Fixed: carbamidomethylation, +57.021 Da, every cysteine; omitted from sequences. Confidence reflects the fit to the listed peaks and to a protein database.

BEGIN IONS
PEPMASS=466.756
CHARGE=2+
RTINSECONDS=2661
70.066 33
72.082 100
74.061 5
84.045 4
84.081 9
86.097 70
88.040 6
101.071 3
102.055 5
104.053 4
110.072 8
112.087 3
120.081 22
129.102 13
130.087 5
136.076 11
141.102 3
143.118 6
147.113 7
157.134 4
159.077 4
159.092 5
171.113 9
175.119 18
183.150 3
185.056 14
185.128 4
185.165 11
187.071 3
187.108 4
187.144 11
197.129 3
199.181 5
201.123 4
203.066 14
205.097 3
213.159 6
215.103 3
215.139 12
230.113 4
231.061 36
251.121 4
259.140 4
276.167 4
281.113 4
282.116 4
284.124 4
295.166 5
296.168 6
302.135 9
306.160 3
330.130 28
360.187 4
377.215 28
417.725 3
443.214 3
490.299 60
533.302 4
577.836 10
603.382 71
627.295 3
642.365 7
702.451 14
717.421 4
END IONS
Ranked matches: {"DDVLLTTR": "99%"}
Mods: none
Formula: C39H69N11O15
Share of listed intensity explained: 67%
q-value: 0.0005
From protein: DNA gyrase subunit A (gyrA, A0ABX6ED46)
Position in protein: 696-703
Annotated peaks: 72.082 [imm V] | 74.061 [imm T] | 86.097 [imm L/I] | 88.040 [a1] | 112.087 [imm R-NH3] | 175.119 [y1] | 185.165 [int. VL-CO] | 187.108 [int. DV-CO] | 187.144 [int. LT-CO] | 197.129 [int. LT-H2O] | 203.066 [a2] | 213.159 [int. VL] | 215.103 [int. DV] | 215.139 [int. LT] | 231.061 [b2] | 259.140 [y2-NH3] | 276.167 [y2] | 302.135 [a3] | 330.130 [b3] | 360.187 [y3-NH3] | 377.215 [y3] | 443.214 [b4] | 490.299 [y4] | 603.382 [y5] | 702.451 [y6]

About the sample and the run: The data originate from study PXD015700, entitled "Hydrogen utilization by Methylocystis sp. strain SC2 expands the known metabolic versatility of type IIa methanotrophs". Sample source (organism): Methylocystis hydrogenophila. Digestion: trypsin. These spectra were measured on Q Exactive.